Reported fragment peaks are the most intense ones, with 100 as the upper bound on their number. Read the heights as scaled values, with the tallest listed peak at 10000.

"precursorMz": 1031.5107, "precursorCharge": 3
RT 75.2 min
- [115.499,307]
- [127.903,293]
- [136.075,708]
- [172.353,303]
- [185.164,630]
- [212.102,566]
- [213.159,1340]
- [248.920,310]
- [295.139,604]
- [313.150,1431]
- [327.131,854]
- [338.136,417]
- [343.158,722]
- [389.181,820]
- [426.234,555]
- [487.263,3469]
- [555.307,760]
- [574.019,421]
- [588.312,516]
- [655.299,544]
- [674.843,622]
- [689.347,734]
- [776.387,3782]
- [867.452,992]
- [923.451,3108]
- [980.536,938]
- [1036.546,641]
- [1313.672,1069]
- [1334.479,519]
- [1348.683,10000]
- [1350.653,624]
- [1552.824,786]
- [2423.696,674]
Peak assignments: 1348.683 -> y14+ | 776.387 -> y8+ | 487.263 -> y5+ | 923.451 -> y9+ | 313.150 -> internal PSQ | 213.159 -> b2+ | 867.452 -> b8+ | 980.536 -> b9+ | 327.131 -> internal NDP | 555.307 -> b5+ | 689.347 -> y7+ | 343.158 -> internal IND | 136.075 -> imm. Y | 1036.546 -> y10+ | 185.164 -> a2+ | 674.843 -> y14++ | 295.139 -> internal PSQ-H2O | 212.102 -> internal PN | 426.234 -> internal PSQL | 588.312 -> y6+ | 338.136 -> internal YSS
Interpretation: IVINDPSQLPNDYSSTPGGTLFSTTPGGTR 90%
Mods: none
Formula: C134H210N36O48
Monoisotopic mass: 3091.5098 Da
Observed mass: 3091.510 Da

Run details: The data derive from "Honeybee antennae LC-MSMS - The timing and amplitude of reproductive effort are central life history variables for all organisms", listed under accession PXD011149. The sample comes from Apis mellifera. Proteins were subjected to digestion with trypsin. The data come from Q Exactive.